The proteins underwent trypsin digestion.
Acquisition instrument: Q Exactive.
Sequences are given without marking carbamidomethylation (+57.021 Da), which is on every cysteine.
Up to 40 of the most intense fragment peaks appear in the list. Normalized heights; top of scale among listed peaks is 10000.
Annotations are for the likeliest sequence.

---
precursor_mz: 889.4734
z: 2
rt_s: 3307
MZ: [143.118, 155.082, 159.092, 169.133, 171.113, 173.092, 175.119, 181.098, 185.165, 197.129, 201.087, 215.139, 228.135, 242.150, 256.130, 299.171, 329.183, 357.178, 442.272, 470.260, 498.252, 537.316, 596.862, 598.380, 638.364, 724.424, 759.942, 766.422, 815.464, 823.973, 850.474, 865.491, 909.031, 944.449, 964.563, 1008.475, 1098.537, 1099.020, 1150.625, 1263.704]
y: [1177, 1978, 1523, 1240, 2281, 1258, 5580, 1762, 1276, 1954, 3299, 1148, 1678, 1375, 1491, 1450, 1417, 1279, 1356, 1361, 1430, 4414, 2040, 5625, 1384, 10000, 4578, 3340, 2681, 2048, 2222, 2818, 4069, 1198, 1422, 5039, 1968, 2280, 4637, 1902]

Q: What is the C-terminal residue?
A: The residue is arginine (R).

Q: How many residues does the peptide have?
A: Peptide length = 17 residues.

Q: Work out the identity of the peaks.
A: 175.12 -> y1, 537.32 -> y5, 638.36 -> y6, 766.42 -> y8, 865.49 -> y9, 964.56 -> y10, 1150.63 -> y12, 1263.70 -> y13, 228.14 -> b2, 329.18 -> b3, 159.09 -> imm(W)

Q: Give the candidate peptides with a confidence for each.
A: LNTWLGEVVGATPPPAR, probable

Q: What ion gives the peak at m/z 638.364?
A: The identity of the m/z 638.364 peak is y6: the last 6 residues (TPPPAR), charge 1+.

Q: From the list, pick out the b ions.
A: b2 and b3.